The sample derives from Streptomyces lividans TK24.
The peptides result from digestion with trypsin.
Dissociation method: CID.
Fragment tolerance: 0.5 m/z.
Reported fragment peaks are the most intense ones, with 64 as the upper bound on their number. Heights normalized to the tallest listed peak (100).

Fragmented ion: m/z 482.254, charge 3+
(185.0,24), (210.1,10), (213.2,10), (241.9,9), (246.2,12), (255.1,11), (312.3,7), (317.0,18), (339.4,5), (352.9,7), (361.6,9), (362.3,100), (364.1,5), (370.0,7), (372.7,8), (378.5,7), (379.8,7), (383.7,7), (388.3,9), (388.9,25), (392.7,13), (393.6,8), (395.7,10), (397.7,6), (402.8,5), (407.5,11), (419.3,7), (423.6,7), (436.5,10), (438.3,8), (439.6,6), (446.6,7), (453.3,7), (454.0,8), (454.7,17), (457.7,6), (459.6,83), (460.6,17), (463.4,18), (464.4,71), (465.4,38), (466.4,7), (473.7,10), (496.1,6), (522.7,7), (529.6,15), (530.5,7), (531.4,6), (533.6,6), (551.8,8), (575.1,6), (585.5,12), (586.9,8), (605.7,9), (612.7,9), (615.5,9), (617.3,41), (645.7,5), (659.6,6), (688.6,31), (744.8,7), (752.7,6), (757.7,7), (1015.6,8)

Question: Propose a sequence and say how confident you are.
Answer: AQSLANTAASAAAAAR (prob. 0.99)

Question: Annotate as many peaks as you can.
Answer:
  246.2 y_2
  388.3 y_4
  459.6 y_5
  617.3 y_7
  688.6 y_8
  585.5 b_6
  757.7 b_8
  529.6 b_12 2+
  453.3 b_5-H2O
  460.6 y_5 isotope